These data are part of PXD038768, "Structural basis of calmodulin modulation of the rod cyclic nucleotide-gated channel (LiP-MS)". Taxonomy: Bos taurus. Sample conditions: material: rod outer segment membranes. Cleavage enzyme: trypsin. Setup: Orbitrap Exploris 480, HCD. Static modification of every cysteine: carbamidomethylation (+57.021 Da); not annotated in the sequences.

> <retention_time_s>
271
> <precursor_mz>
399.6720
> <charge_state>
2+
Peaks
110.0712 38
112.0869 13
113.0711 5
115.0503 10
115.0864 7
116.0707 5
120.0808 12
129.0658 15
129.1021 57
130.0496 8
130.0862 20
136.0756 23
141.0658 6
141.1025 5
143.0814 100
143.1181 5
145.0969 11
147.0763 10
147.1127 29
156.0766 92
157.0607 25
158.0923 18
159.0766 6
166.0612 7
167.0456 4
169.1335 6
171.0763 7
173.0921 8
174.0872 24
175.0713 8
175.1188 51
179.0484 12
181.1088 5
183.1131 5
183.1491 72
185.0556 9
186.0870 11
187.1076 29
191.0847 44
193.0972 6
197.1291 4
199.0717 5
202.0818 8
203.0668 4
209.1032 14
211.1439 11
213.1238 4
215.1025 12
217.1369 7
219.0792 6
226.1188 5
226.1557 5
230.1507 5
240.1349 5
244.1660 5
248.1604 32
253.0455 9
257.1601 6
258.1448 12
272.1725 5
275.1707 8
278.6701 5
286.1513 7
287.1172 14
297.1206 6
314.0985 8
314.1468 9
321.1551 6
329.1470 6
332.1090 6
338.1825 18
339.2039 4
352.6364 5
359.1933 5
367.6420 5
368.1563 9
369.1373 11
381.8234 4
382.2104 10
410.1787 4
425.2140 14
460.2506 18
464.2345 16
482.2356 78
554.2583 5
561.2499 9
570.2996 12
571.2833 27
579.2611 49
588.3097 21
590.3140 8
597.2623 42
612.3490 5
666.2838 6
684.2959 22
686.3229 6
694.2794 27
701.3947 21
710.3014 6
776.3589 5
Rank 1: NSDGSYR
Probability: 0.99
Chemical formula: C31H47N11O14; Share of listed intensity explained: 22%; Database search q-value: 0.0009; Neutral mass: 797.329 Da
Annotation: [(175.1188, "y1"), (338.1825, "y2"), (425.2140, "y3"), (482.2356, "y4"), (597.2623, "y5"), (684.2959, "y6"), (202.0818, "b2"), (158.0923, "y1-NH3"), (321.1551, "y2-NH3"), (666.2838, "y6-H2O"), (185.0556, "b2-NH3"), (174.0872, "a2"), (112.0869, "imm(R-NH3)"), (136.0756, "imm(Y)")]